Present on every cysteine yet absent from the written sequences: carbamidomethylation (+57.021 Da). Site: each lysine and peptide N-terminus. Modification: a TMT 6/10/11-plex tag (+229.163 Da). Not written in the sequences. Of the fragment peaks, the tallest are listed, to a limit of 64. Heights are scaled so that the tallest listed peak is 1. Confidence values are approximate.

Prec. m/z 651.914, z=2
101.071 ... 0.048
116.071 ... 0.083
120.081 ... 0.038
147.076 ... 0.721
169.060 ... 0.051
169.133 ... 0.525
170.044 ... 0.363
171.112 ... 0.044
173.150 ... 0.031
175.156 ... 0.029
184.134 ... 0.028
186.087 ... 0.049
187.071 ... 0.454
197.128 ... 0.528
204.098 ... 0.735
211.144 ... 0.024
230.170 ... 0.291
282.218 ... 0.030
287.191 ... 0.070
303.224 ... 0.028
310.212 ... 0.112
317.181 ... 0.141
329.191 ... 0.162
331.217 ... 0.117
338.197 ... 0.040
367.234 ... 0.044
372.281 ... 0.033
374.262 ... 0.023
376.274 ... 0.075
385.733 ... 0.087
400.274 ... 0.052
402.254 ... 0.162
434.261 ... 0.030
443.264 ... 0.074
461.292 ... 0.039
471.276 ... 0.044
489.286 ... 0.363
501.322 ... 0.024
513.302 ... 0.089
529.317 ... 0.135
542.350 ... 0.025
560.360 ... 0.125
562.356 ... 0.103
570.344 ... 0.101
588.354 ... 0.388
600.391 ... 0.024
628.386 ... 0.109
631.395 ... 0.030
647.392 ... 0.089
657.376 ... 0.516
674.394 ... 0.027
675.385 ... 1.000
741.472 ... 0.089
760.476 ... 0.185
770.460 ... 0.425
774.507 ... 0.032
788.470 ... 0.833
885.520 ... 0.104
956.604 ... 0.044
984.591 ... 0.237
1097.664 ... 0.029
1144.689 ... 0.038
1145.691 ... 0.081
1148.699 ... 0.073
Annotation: tag ion = 230.17 | b(3) = 529.32 | b(4) = 628.39 | y(2) = 562.36 | b(5) = 741.47 | y(1) = 376.27 | b(1) = 287.19 | b(2) = 400.27 | a(2) = 372.28 | y(4) = 774.51 | a(3) = 501.32 | a(4) = 600.39
Ranked matches:
#1 GLEVIWK: 60%

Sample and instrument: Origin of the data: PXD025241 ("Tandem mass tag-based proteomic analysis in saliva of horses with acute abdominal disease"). Organism(s): Equus caballus. For digestion, trypsin was used. Instrument used: Q Exactive Plus.